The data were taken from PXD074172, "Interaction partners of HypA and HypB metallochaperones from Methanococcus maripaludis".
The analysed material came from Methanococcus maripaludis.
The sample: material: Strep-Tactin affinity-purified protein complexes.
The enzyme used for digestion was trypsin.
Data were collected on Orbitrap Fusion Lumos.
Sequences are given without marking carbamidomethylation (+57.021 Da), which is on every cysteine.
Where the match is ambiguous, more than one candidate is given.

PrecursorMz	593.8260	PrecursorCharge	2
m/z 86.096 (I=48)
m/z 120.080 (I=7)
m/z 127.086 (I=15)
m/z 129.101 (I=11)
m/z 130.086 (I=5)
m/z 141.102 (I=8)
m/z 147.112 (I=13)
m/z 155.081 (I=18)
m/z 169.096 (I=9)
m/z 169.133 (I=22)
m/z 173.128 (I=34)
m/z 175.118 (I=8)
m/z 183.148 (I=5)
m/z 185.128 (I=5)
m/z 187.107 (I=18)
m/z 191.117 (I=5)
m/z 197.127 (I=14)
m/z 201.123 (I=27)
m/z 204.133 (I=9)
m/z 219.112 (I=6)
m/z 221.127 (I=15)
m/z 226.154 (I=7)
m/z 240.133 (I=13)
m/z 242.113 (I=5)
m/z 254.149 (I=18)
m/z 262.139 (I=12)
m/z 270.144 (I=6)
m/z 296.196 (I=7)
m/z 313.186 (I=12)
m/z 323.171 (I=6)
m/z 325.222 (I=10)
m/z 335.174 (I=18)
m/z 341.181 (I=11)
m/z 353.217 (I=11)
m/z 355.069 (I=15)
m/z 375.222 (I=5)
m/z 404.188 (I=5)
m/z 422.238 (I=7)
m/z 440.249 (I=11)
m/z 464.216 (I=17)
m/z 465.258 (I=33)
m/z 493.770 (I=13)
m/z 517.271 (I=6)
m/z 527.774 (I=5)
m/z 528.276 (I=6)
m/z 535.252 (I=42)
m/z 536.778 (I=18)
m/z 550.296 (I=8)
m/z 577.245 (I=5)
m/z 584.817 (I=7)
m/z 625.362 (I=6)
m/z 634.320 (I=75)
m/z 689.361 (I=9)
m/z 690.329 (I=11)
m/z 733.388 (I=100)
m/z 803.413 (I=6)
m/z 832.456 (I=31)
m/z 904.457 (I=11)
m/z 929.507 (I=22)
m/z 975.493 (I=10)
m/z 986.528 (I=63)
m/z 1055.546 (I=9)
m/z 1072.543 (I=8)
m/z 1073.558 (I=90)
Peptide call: ISGPVVVAEGMK
Reliability: secure
Chemical formula: C52H91N13O16S | Monoisotopic mass: 1185.6427 Da | Source protein: A-type ATP synthase subunit A (atpA, Q6LYE7) | Position in protein: 9-20 | Neutral mass: 1185.637 Da
Peaks accounted for:
  733.388 y7
  1073.558 y11
  634.320 y6
  986.528 y10
  86.096 imm. L/I
  535.252 y5
  173.128 a2
  465.258 y9^2
  832.456 y8
  201.123 b2
  929.507 y9
  169.133 internal PV-CO
  254.149 internal GPV
  155.081 internal GP
  335.174 y3
  464.216 y4
  127.086 internal GP-CO
  197.127 internal PV
  147.112 y1
  240.133 b3-H2O
  493.770 y10^2
  341.181 internal SGPV
  353.217 internal GPVV
  129.101 y1-H2O
  1055.546 y11-H2O
  296.196 internal PVV
  584.817 parent-H2O^2
  528.276 y11-H2O^2
  130.086 y1-NH3
  242.113 internal SGP